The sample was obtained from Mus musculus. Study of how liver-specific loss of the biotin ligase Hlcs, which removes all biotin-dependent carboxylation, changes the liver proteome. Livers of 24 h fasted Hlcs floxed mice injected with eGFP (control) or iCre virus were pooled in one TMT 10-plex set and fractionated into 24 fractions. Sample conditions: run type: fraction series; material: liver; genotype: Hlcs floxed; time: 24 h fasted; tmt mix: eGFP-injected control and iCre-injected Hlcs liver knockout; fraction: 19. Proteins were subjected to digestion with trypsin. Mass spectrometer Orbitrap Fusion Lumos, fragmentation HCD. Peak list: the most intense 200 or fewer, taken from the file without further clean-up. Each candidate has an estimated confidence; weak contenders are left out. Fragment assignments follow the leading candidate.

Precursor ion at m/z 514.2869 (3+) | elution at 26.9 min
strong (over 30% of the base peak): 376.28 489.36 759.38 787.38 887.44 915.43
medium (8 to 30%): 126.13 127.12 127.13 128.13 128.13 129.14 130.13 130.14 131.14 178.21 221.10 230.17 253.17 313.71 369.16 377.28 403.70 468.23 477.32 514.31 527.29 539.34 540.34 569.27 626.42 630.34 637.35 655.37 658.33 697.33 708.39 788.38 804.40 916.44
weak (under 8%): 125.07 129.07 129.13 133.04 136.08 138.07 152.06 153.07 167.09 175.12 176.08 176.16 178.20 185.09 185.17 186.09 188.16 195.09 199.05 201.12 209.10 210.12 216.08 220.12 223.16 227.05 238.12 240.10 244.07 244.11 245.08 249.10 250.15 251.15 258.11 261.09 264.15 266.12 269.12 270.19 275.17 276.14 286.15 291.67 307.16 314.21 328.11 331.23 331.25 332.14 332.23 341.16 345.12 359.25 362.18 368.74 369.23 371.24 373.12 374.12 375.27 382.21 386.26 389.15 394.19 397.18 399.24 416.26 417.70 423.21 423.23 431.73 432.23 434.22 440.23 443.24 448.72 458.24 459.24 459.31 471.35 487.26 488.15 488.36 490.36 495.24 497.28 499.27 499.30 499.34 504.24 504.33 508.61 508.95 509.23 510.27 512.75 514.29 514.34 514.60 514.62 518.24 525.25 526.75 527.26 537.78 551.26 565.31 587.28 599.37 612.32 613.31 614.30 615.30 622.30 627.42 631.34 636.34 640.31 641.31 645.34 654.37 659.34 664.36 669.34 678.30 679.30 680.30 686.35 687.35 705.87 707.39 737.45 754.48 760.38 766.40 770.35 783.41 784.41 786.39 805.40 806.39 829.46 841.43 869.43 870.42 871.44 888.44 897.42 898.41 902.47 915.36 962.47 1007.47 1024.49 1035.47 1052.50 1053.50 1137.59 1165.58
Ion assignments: y(1) +K(tmt) (376.28), y(2) +L (489.36), y(3) +H (626.42), y(3)++ (313.71), y(4) +Q (754.48), b(2) +LR (270.19), b(3) +E (399.24), b(4) +Q (527.29), b(4)++ (264.15), b(5) +M (658.33), b(6) +E (787.38), b(6)++ (394.19), b(7) +Q (915.43), b(8) +H (1052.50), b(8)++ (526.75), b(9) +L (1165.58), y(1)-NH3 (359.25), y(2)-H2O (471.35), y(4)-NH3 (737.45), y(4)-NH3++ (369.23), y(6)-NH3++ (499.27), y(9)-NH3++ (705.87), b(2)-NH3 (253.17), b(3)-NH3 (382.21), b(4)-NH3 (510.27), b(5)-NH3 (641.31), b(6)-NH3 (770.35), b(7)-H2O (897.42), b(7)-NH3 (898.41), b(8)-NH3 (1035.47), b(8)-NH3++ (518.24), a(3) (371.24), a(4) (499.30), a(5) (630.34), a(6) (759.38), a(7) (887.44), a(8) (1024.49), a(9) (1137.59), precursor-NH3+++ (508.61), precursor+++ (514.29), int(HL-CO) (223.16), int(EQ-H2O) (240.10), int(HL) (251.15), int(EQ) (258.11), int(ME) (261.09), int(QH) (266.12), int(RE) (286.15), int(EQM) (389.15), cleaved tag (230.17), reporter (126.13), reporter (127.12), reporter (127.13), reporter (128.13), reporter (128.13), reporter (129.13), reporter (129.14), reporter (130.13), reporter (130.14), reporter (131.14), y(3)++ iso1 (314.21), y(1) iso1 (377.28), y(2) iso1 (490.36), precursor-NH3+++ iso1 (508.95), y(3) iso1 (627.42), a(5) iso1 (631.34), b(5) iso1 (659.34), a(6) iso1 (760.38), b(6) iso1 (788.38), a(7) iso1 (888.44), b(7) iso1 (916.44), b(8) iso1 (1053.50)
Proposed sequence: LREQMEQHLK(tmt)
Probability correct: 0.99
Other contenders: none found
Modified residues: a TMT 6/10/11-plex tag on K10 | Calculated monoisotopic mass: 1539.8394 Da | Bonds covered: 8 of 9 | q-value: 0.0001 | Protein: Medium-chain acyl-CoA ligase ACSF2, mitochondrial (Acsf2, Q8VCW8) | Location: 605-614 | Species: Mus musculus | Observed mass: 1539.839 Da